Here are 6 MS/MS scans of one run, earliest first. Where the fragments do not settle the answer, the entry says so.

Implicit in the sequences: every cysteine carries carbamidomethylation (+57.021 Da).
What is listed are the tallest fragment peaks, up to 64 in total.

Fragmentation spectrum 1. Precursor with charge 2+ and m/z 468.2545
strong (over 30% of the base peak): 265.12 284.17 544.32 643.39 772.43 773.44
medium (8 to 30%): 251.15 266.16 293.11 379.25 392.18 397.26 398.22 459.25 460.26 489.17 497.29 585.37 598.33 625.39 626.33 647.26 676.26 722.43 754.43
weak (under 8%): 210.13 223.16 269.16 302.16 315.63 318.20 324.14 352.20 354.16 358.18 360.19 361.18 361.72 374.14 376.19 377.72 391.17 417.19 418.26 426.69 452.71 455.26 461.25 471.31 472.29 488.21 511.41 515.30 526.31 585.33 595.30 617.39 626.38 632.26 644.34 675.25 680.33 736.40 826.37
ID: YEVFIHK (confidence 99%)
Backbone bonds with an ion: 5 of 6 | Residues the ladder does not order: H6-K7
Identified fragments: 265.12 (a2) | 266.16 (y2-18) | 284.17 (y2) | 293.11 (b2) | 358.18 (EVF-18 internal) | 376.19 (EVF internal) | 377.72 (y6-18^2+) | 379.25 (y3-18) | 392.18 (b3) | 397.26 (y3) | 398.22 (FIH internal) | 497.29 (VFIH internal) | 526.31 (y4-18) | 544.32 (y4) | 643.39 (y5) | 754.43 (y6-18) | 772.43 (y6)

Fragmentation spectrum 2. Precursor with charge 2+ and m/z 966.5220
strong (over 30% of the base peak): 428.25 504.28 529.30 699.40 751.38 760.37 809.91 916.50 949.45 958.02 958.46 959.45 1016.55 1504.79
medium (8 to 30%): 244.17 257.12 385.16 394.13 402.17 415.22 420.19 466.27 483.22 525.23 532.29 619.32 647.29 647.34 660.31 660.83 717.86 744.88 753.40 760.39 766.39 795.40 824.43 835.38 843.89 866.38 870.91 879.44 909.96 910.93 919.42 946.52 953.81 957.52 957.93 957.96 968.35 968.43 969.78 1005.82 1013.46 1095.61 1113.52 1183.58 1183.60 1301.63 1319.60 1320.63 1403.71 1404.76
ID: YQQQVLRPGYGLTPSPK (confidence 90%)
Backbone bonds with an ion: 7 of 16 | Residues the ladder does not order: Y1-Q3, Q4-L6, P8-Y10, G11-L12, P14-S15, P16-K17
Identified fragments: 244.17 (y2) | 402.17 (b3-18) | 420.19 (b3) | 428.25 (y4) | 529.30 (y5) | 699.40 (y7) | 760.39 (b6) | 916.50 (b7) | 957.52 (precursor-18^2+) | 958.02 (precursor-17^2+) | 1016.55 (y10) | 1504.79 (b13)

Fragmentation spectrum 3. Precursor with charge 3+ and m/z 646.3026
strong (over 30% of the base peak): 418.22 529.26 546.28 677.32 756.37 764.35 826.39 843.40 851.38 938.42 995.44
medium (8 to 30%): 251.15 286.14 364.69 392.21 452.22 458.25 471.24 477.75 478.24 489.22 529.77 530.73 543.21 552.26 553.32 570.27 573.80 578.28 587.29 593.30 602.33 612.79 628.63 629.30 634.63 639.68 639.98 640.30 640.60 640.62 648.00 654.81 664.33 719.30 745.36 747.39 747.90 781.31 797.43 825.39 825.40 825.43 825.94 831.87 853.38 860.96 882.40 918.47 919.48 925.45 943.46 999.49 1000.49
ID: VENHIYSVGSSSMQGWR (confidence 50%); alternatively VENHLYSVGSSSMQGWR (confidence 50%)
Identified fragments (first sequence): 251.15 (HI internal) | 418.22 (y3) | 489.22 (y9-18^2+) | 529.26 (y4-17) | 546.28 (y4) | 578.28 (b11-18^2+) | 587.29 (b11^2+) | 593.30 (b5) | 640.30 (precursor-18^3+) | 677.32 (y5) | 756.37 (b6) | 764.35 (y6) | 825.39 (b7-18) | 843.40 (b7) | 851.38 (y7) | 925.45 (b8-17) | 938.42 (y8) | 995.44 (y9) | 999.49 (b9) | 1000.49 (b9 13C)

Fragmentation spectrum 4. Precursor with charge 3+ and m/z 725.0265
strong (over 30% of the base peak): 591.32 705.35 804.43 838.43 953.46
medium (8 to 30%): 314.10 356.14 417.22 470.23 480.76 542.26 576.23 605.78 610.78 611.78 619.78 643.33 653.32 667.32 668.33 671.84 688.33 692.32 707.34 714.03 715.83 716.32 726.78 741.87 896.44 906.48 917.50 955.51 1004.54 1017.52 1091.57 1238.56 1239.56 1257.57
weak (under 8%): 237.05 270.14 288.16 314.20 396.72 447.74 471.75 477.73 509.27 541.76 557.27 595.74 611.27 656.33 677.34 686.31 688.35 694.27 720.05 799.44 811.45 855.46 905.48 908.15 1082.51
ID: KPEEGPSIDESSIVNPEAFK (confidence 90%)
Backbone bonds with an ion: 8 of 19 | Residues the ladder does not order: K1-I8, P16-K20
Identified fragments: 288.16 (SSI internal) | 356.14 (PEE internal) | 541.76 (b10^2+) | 591.32 (y5) | 619.78 (b12-18^2+) | 668.33 (y12^2+) | 688.33 (y6-17) | 705.35 (y6) | 707.34 (b7-18) | 804.43 (y7) | 838.43 (b8) | 917.50 (y8) | 953.46 (b9) | 1004.54 (y9) | 1082.51 (b10) | 1091.57 (y10) | 1238.56 (b12-18) | 1239.56 (b12-17)

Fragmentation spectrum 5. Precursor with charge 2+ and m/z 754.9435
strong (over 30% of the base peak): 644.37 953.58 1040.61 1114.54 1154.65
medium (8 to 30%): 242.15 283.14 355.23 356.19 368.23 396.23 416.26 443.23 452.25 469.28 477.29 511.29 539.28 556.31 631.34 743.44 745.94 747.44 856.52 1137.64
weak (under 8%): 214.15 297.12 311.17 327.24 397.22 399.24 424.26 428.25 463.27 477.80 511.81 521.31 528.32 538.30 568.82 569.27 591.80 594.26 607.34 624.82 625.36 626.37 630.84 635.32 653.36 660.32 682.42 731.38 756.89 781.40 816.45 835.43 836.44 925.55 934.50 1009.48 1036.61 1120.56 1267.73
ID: AGIINSPLVLDQLR (confidence 99%)
Backbone bonds with an ion: 8 of 13 | Residues the ladder does not order: A1-I3, L10-D11, Q12-R14
Identified fragments: 214.15 (a3) | 242.15 (b3) | 327.24 (a4) | 355.23 (b4) | 416.26 (y3) | 428.25 (IINS internal) | 452.25 (b5-17) | 469.28 (b5) | 477.29 (y8^2+) | 511.81 (y9-18^2+) | 538.30 (b6-18) | 539.28 (b6-17) | 556.31 (b6) | 568.82 (y10-18^2+) | 625.36 (y11-18^2+) | 644.37 (y5) | 653.36 (b7) | 743.44 (y6) | 745.94 (precursor-18^2+) | 856.52 (y7) | 953.58 (y8) | 1040.61 (y9) | 1154.65 (y10) | 1267.73 (y11)

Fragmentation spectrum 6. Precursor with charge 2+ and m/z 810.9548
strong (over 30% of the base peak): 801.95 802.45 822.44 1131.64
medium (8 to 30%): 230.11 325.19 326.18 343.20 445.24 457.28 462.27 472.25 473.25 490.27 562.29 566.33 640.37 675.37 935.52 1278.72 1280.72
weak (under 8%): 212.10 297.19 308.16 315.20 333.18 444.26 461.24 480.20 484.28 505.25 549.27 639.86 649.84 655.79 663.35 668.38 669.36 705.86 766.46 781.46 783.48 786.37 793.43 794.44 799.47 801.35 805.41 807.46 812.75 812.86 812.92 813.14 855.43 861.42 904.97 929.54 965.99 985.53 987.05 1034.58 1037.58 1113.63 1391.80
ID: QTLFPVLFLTQGEK (confidence 99%)
Backbone bonds with an ion: 10 of 13 | Residues the ladder does not order: Q1-T2, G12-K14
Identified fragments: 212.10 (b2-18) | 230.11 (b2) | 315.20 (a3) | 325.19 (b3-18) | 333.18 (y3) | 343.20 (b3) | 457.28 (LFPV internal) | 461.24 (y4) | 462.27 (a4) | 472.25 (b4-18) | 473.25 (b4-17) | 490.27 (b4) | 562.29 (y5) | 566.33 (y10^2+) | 639.86 (y11^2+) | 668.38 (b6-18) | 669.36 (b6-17) | 675.37 (y6) | 781.46 (b7-18) | 799.47 (b7) | 801.95 (precursor-18^2+) | 802.45 (precursor-17^2+) | 805.41 (y7-17) | 822.44 (y7) | 935.52 (y8) | 1034.58 (y9) | 1113.63 (y10-18) | 1131.64 (y10) | 1278.72 (y11) | 1391.80 (y12)

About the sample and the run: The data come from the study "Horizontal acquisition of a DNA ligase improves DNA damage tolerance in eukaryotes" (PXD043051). Species sampled: Adineta vaga. Sample details: material: whole animal soluble protein extract. Proteins were proteolysed with trypsin. Measured on timsTOF Pro.